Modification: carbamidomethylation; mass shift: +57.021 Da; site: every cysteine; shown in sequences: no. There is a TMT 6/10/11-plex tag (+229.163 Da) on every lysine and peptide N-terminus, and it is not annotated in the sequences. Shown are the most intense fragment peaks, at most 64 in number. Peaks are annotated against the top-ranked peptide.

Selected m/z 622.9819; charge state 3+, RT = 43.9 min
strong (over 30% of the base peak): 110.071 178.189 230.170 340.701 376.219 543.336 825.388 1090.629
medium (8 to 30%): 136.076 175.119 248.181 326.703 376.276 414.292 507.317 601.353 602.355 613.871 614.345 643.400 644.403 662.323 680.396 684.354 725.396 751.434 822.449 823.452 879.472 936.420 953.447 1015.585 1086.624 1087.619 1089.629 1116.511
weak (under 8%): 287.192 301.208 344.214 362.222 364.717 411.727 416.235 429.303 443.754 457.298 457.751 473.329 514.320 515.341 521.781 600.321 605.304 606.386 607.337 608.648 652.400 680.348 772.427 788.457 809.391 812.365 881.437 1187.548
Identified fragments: y1 +R at 175.119; y6 at 605.304; y7 +G at 662.323; y8 +Y at 825.388; y9 +Q at 953.447; y10 +Y at 1116.511; y11 +A at 1187.548; b1 +A at 301.208; b2 +I at 414.292; b3 +E at 543.336; b4 +H at 680.396; b4++ at 340.701; b5 +A at 751.434; b5++ at 376.219; b6++ +Y at 457.751; b7++ +Q at 521.781; y9-NH3 at 936.420; a3 at 515.341; a4 at 652.400; imm. H at 110.071; imm. Y at 136.076; cleaved tag at 230.170
Proposed peptide: AIEHAYQYGGTANSR (confident, 99%)
PTMs: only the fixed ones | Elemental formula: C78[13C]4H124N23[15N]O26 | Monoisotopic mass: 1865.9223 Da | Matched intensity: 54% | Backbone bonds with an ion: 10 of 14 | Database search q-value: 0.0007 | Source protein: Laminin subunit alpha-4 (LAMA4, Q16363) | Protein's organism: Homo sapiens | Precursor neutral mass: 1865.924 Da | Stretches of unproven order: G10-S14

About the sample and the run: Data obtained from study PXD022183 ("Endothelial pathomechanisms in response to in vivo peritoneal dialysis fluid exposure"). The material is from Homo sapiens. Enzymatic digestion was performed using trypsin. Data were collected with HCD fragmentation on Q Exactive.